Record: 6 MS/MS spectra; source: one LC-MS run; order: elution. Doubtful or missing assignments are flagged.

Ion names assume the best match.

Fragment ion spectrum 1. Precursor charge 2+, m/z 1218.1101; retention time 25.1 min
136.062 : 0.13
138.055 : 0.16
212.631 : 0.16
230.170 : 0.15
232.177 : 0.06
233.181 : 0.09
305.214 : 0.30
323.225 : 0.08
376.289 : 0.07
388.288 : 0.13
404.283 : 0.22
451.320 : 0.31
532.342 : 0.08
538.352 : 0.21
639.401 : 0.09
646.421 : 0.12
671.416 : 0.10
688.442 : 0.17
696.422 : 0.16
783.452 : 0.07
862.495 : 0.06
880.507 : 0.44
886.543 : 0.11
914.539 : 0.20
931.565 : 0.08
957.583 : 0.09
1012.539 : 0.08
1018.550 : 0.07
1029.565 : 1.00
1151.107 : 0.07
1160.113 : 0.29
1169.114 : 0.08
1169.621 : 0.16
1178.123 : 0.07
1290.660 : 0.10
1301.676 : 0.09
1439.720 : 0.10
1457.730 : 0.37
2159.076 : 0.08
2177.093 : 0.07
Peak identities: 451.320 -> y1, 538.352 -> y2, 639.401 -> y3, 696.422 -> y4, 783.452 -> y5, 880.507 -> y6, 404.283 -> b1, 532.342 -> b2, 688.442 -> b3, 914.539 -> b5, 1029.565 -> b6, 1301.676 -> b10, 862.495 -> y6-H2O, 671.416 -> b3-NH3, 1012.539 -> b6-NH3, 1169.621 -> b8-H2O, 1457.730 -> b12-H3PO4, 376.289 -> a1, 886.543 -> a5, 1169.114 -> parent-H3PO4++, 305.214 -> tag ion
Sequence: (tmtpro)-VQRPEDASGGSS(ph)PSGTSK(tmtpro) [highly likely, 95%]
PTMs: a TMTpro tag on the N-terminus, phosphorylation on S12 and a TMTpro tag on K18; Molecular formula: C85[13C]14H166N25[15N]4O39P; Monoisotopic mass: 2434.1986 Da; Error: +2.9 ppm; Protein: Ena/VASP-like protein (Evl, P70429); Residues: 233-250; Protein's organism: Mus musculus

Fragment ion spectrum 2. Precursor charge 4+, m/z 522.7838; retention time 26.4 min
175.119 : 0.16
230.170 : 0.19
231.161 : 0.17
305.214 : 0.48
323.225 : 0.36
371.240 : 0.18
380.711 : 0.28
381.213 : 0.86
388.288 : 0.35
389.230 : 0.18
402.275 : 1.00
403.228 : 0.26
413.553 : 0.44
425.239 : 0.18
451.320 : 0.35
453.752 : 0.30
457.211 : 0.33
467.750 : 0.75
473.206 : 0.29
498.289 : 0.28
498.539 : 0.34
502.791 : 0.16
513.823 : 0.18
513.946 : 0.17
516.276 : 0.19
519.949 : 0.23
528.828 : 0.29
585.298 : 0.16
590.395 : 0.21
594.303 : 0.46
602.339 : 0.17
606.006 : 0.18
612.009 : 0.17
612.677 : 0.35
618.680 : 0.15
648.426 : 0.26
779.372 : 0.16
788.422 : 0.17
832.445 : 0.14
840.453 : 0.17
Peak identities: 451.320 -> y1, 402.275 -> y4++, 231.161 -> b1++, 403.228 -> b4++, 467.750 -> b5++, 516.276 -> b6++, 590.395 -> y2-NH3, 528.828 -> y7-H3PO4++, 788.422 -> b4-NH3, 594.303 -> b8-H3PO4++, 498.289 -> parent-H3PO4++++, 305.214 -> tag ion, 498.539 -> parent-H3PO4++++ 13C
Sequence: (tmtpro)-RNTEEPSS(ph)PVRK(tmtpro) [highly likely, 90%]; or (tmtpro)-RNTEEPS(ph)SPVRK(tmtpro) [less likely, 5%]
The site of the modification is ambiguous.
PTMs: a TMTpro tag on the N-terminus, phosphorylation on S8 and a TMTpro tag on K12; Molecular formula: C73[13C]14H149N22[15N]4O30P; Monoisotopic mass: 2087.1022 Da; Error: +1.9 ppm; Protein: Zinc finger CCCH domain-containing protein 13 (Zc3h13, E9Q784); Residues: 103-114; Protein's organism: Mus musculus

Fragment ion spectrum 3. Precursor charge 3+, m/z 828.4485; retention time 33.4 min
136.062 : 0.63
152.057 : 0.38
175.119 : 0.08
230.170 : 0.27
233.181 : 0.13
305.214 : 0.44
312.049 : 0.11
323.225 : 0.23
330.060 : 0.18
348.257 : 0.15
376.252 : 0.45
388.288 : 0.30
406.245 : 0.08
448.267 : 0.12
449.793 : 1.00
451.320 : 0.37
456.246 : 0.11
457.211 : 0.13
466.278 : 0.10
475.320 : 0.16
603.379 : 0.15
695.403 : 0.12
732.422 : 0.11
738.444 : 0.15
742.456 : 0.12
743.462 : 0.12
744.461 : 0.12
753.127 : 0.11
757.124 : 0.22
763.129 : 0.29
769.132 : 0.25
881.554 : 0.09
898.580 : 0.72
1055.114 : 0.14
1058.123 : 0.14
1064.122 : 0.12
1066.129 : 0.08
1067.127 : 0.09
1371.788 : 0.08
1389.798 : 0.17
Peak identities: 451.320 -> y1, 898.580 -> y5, 449.793 -> y5++, 376.252 -> b1, 475.320 -> b2, 603.379 -> b3, 732.422 -> b4, 881.554 -> y5-NH3, 348.257 -> a1, 448.267 -> internal PPPR, 305.214 -> tag ion
Sequence: (tmtpro)-AVQEK(tmtpro)S(ph)SS(ph)PPPRK(tmtpro) [more likely than not, 65%]; or (tmtpro)-AVQEK(tmtpro)SS(ph)S(ph)PPPRK(tmtpro) [less likely, 25%]; or (tmtpro)-AVQEK(tmtpro)S(ph)S(ph)SPPPRK(tmtpro) [less likely, 5%]
The site of the modification is ambiguous.
Protein: Thyroid hormone receptor-associated protein 3 (Thrap3, Q569Z6); Residues: 525-537; Protein's organism: Mus musculus

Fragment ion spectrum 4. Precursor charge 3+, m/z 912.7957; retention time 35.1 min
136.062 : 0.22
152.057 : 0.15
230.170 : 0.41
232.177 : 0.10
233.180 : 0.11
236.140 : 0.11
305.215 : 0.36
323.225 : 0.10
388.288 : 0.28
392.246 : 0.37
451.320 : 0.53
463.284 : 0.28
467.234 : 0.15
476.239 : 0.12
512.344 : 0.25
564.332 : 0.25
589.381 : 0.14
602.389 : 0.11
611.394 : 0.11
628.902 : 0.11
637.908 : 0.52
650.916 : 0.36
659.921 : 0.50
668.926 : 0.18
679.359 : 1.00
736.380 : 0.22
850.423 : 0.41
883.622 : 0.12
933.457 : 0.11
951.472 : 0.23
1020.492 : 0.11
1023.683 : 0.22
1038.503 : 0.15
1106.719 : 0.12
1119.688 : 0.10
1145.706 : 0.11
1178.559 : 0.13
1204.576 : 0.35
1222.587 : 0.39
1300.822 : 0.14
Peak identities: 451.320 -> y1, 883.622 -> y2, 392.246 -> b1, 463.284 -> b2, 564.332 -> b3, 679.359 -> b4, 736.380 -> b5, 850.423 -> b6, 951.472 -> b7, 1038.503 -> b8, 1023.683 -> y4-H3PO4, 512.344 -> y4-H3PO4++, 611.394 -> y6-H3PO4++, 659.921 -> y7-H3PO4++, 933.457 -> b7-H2O, 1020.492 -> b8-H2O, 1222.587 -> b10-H3PO4, 305.215 -> tag ion
Sequence: (tmtpro)-SATDGNTSTT(ph)PPTS(ph)AK(tmtpro)K(tmtpro) [highly likely, 85%]; or (tmtpro)-SATDGNTST(ph)TPPTS(ph)AK(tmtpro)K(tmtpro) [less likely, 10%]
The site of the modification is ambiguous.
PTMs: a TMTpro tag on the N-terminus, phosphorylation on T10, phosphorylation on S14, a TMTpro tag on K16 and a TMTpro tag on K17; Molecular formula: C91[13C]21H191N23[15N]6O44P2; Monoisotopic mass: 2735.3602 Da; Error: +1.9 ppm; Protein: Cullin-4B (Cul4b, A2A432); Residues: 97-113; Protein's organism: Mus musculus

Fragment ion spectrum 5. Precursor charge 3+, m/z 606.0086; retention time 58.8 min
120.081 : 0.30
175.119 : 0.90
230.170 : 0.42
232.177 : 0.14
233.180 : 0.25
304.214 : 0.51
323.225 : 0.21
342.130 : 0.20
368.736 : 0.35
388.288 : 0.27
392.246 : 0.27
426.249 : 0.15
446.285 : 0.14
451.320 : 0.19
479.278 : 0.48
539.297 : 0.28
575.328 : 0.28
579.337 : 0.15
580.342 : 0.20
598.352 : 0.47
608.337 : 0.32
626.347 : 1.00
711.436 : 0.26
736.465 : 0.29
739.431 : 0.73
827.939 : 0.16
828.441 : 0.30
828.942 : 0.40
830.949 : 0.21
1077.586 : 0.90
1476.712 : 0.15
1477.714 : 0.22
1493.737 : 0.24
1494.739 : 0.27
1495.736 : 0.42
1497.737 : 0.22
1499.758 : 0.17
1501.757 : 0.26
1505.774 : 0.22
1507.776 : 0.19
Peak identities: 451.320 -> y1, 304.214 -> y2++, 392.246 -> b1, 479.278 -> b2, 626.347 -> b3, 608.337 -> b3-H2O, 598.352 -> a3, 120.081 -> imm. F
Sequence: (tmtpro)-SSFFS(ph)LRRK(tmtpro) [about even, 50%]

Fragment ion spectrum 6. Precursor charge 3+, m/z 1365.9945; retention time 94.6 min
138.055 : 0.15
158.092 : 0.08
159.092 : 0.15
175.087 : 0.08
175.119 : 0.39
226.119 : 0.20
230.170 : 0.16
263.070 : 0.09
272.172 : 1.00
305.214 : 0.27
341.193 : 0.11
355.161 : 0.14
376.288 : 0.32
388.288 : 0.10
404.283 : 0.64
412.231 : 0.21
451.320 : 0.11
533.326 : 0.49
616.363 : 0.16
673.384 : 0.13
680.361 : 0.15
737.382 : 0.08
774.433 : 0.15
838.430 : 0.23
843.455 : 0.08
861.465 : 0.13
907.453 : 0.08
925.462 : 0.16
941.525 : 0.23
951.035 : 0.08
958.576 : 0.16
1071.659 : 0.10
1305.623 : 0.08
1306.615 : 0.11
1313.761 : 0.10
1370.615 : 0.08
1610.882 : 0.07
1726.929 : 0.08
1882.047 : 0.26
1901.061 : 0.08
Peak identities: 175.119 -> y1, 272.172 -> y2, 404.283 -> b1, 533.326 -> b2, 680.361 -> b3, 737.382 -> b4, 838.430 -> b5, 925.462 -> b6, 158.092 -> y1-NH3, 341.193 -> y3-H3PO4, 412.231 -> y4-H3PO4, 958.576 -> y6-H3PO4, 1071.659 -> y7-H3PO4, 1313.761 -> y9-H3PO4, 1882.047 -> y14-H3PO4, 941.525 -> y14-H3PO4++, 616.363 -> b3-CH4SO, 673.384 -> b4-CH4SO, 774.433 -> b5-CH4SO, 861.465 -> b6-CH4SO, 907.453 -> b6-H2O, 1305.623 -> b10-CH4SO, 376.288 -> a1, 226.119 -> internal PQ, 263.070 -> internal DM(ox), 355.161 -> internal PQE, 159.092 -> imm. W, 305.214 -> tag ion
Sequence: (tmtpro)-VEM(ox)GTSSQNDVDM(ox)SWIPQETLNQINK(tmtpro)AS(ph)PR [highly likely, 90%]
PTMs: a TMTpro tag on the N-terminus, oxidation on M3, oxidation on M13, a TMTpro tag on K26 and phosphorylation on S28; Molecular formula: C157[13C]14H278N43[15N]4O62PS2; Monoisotopic mass: 4094.9576 Da; Error: +1.0 ppm; Protein: Translocon-associated protein subunit alpha (Ssr1, Q9CY50); Residues: 241-270; Protein's organism: Mus musculus

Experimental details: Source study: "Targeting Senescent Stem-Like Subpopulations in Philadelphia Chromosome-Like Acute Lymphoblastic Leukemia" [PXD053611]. Organism of origin: Mus musculus. The study looks for mechanisms of therapeutic escape in CRLF2-rearranged Ph-like acute lymphoblastic leukemia patient-derived xenografts treated in vivo with the JAK inhibitor ruxolitinib. Leukemia cells harvested at five treatment timepoints from two xenograft models were combined in one TMT16 phosphoproteomics pool. The pool was fractionated, and each run is one fraction. Cells were lysed, digested, desalted and labelled with TMT16, then pooled. The pool was separated by high-pH HPLC into 40 fractions concatenated to 20. Phosphopeptides were enriched with TiO2 and analysed on a Q Exactive HF. Conditions of this sample: run type: fraction series; material: leukemia cells from xenograft; health: CRLF2-rearranged Ph-like B-cell acute lymphoblastic leukemia; treatment: ruxolitinib in vivo; extract: TiO2 phosphopeptide enrichment; mixed channels: ruxolitinib 0, 3, 7, 28, 56 days in two xenograft models; fraction: 15. Digestion was done with trypsin. Fragment spectra were generated by HCD and measured on Q Exactive HF.